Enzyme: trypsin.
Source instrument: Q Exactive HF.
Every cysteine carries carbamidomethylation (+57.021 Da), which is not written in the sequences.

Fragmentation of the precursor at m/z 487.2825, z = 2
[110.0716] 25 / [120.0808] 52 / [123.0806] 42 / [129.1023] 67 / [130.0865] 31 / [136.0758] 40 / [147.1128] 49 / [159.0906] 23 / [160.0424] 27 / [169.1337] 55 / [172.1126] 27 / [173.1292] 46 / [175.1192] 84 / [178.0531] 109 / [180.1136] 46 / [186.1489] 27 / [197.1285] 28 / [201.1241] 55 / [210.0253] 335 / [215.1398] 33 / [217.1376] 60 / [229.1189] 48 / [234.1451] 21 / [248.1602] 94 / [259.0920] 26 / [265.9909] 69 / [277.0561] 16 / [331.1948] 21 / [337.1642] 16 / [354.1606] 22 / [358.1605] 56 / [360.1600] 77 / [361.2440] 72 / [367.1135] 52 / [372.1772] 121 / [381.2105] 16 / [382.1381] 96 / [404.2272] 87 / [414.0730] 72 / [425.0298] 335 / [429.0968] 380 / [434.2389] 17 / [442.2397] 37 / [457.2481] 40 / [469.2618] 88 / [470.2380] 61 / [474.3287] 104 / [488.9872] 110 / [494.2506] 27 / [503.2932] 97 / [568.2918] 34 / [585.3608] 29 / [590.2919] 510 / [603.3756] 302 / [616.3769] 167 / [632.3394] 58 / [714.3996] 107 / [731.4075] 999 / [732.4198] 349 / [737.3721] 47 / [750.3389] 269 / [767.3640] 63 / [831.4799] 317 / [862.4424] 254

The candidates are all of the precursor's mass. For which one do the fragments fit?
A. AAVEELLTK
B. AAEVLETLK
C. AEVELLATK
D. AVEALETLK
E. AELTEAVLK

Option A: AAVEELLTK. Matched b and y ion counts: 7 for A, 4 for B, 2 for C, 3 for D and 1 for E.

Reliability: confident, 99%
Fragment annotation: {"y1": 147.1128, "y2": 248.1602, "y3": 361.2440, "y4": 474.3287, "y5": 603.3756, "y6": 732.4198, "y7": 831.4799, "y1-H2O": 129.1023, "y1-NH3": 130.0865, "y5-H2O": 585.3608, "y6-H2O": 714.3996, "int(VEE)": 358.1605, "int(EEL)": 372.1772}
Another precursor seems to contribute: IMDLVTAGR (2+, m/z 488.27): y1 175.1192, b3 360.1600, y4 404.2272, y5 503.2932, y6 616.3769, y7 731.4075, y8 862.4424